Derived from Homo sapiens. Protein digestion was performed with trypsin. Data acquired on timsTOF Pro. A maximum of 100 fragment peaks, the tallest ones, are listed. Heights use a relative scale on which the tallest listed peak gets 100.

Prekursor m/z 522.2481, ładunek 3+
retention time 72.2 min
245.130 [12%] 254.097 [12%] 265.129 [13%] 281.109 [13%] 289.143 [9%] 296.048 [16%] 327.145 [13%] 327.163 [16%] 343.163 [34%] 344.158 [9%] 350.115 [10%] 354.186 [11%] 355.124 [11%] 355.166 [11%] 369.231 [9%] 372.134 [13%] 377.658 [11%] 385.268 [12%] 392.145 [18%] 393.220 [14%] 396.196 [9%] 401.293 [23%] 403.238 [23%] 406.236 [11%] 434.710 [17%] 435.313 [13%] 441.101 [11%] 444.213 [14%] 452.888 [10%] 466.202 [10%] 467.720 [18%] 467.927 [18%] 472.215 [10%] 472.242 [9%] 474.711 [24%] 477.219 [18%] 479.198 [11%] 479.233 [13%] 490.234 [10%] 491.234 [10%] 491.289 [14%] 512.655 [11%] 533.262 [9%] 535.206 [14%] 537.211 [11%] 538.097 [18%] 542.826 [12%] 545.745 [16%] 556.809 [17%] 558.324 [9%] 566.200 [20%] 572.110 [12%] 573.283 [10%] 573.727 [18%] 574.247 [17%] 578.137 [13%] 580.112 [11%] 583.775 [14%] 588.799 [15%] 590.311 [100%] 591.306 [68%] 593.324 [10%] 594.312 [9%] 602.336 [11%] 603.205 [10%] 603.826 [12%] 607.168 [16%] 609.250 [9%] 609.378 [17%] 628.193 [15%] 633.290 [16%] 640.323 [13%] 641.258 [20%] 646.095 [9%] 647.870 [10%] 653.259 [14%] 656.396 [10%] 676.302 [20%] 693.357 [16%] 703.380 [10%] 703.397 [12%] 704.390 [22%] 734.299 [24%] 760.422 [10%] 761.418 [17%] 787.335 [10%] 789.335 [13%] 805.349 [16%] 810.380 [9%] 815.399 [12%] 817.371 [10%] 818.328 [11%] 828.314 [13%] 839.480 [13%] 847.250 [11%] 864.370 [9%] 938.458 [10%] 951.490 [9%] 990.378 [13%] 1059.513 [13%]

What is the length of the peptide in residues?
13 residues.

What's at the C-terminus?
Arginine (R)

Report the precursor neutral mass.
Neutral mass = 3 × (m/z − 1.00728) = 1563.722 Da.

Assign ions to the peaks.
477.22 -> y3, 590.31 -> y4, 703.40 -> y5, 760.42 -> y6, 343.16 -> b3, 490.23 -> b4, 734.30 -> b6, 805.35 -> b7, 573.28 -> y4-NH3, 472.22 -> b4-H2O, 787.34 -> b7-H2O

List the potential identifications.
NDIFEDAGILC[Propionamide]QR, fairly confident

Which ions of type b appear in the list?
b3, b4, b6 and b7.

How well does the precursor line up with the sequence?
Compared with the calculated m/z (522.2523), the error amounts to -8.1 ppm.

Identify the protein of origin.
Exocyst complex component 5 (EXOC5, O00471), residues 244 to 256.

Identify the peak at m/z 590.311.
m/z 590.311 corresponds to y4, i.e. the last 4 residues (LCQR), charge 1+.